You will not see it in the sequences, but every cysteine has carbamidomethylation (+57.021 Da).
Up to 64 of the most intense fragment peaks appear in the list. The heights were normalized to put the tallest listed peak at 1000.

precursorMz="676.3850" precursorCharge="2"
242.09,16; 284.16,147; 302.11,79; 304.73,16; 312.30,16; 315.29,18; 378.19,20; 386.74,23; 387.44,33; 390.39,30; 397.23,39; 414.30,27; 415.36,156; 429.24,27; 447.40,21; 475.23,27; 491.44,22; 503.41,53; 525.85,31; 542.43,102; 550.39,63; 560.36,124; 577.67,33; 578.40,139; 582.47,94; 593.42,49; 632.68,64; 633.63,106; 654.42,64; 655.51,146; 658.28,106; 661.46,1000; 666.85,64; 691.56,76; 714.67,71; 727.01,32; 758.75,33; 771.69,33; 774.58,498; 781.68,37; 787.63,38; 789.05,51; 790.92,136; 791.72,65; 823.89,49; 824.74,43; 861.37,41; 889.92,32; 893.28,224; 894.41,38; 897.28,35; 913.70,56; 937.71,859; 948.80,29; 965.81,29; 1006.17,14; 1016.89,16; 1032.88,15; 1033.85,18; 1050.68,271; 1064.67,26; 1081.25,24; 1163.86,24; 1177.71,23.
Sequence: STIIYLPEFIR, 99%
Modified residues: none | Elemental formula: C65H102N14O17 | Theoretical neutral mass: 1350.7547 Da | Precursor error: +0.5 ppm | Matched intensity: 62% | Bond coverage: 7 of 10 | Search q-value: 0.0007 | From protein: Primosomal protein DnaI (dnaI, A0A0H3K8Y4) | Neutral mass: 1350.755 Da | Residues the ladder does not order: S1-T2, P7-F9
Peak labels:
242.09,16 [?]; 284.16,147 [b3-H2O]; 302.11,79 [b3]; 304.73,16 [?]; 312.30,16 [?]; 315.29,18 [?]; 378.19,20 [?]; 386.74,23 [?]; 387.44,33 [a4]; 390.39,30 [?]; 397.23,39 [?]; 414.30,27 [?]; 415.36,156 [b4]; 429.24,27 [?]; 447.40,21 [?]; 475.23,27 [?]; 491.44,22 [?]; 503.41,53 [?]; 525.85,31 [y8²⁺]; 542.43,102 [?]; 550.39,63 [a5]; 560.36,124 [b5-H2O]; 577.67,33 [?]; 578.40,139 [b5]; 582.47,94 [y9²⁺]; 593.42,49 [?]; 632.68,64 [?]; 633.63,106 [?]; 654.42,64 [?]; 655.51,146 [?]; 658.28,106 [?]; 661.46,1000 [y5]; 666.85,64 [?]; 691.56,76 [b6]; 714.67,71 [?]; 727.01,32 [?]; 758.75,33 [?]; 771.69,33 [?]; 774.58,498 [y6]; 781.68,37 [?]; 787.63,38 [?]; 789.05,51 [?]; 790.92,136 [?]; 791.72,65 [?]; 823.89,49 [?]; 824.74,43 [?]; 861.37,41 [?]; 889.92,32 [?]; 893.28,224 [?]; 894.41,38 [?]; 897.28,35 [?]; 913.70,56 [?]; 937.71,859 [y7]; 948.80,29 [?]; 965.81,29 [?]; 1006.17,14 [?]; 1016.89,16 [?]; 1032.88,15 [?]; 1033.85,18 [?]; 1050.68,271 [y8]; 1064.67,26 [b9]; 1081.25,24 [?]; 1163.86,24 [y9]; 1177.71,23 [b10].

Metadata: Material from Staphylococcus aureus subsp. aureus str. Newman was analysed. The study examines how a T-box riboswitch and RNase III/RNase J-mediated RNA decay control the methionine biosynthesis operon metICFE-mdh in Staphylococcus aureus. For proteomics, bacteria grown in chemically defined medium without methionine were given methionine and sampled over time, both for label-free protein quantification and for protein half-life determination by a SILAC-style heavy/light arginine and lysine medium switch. Protein digestion was performed with trypsin. The fragment scans are low resolution (about ±0.5 m/z).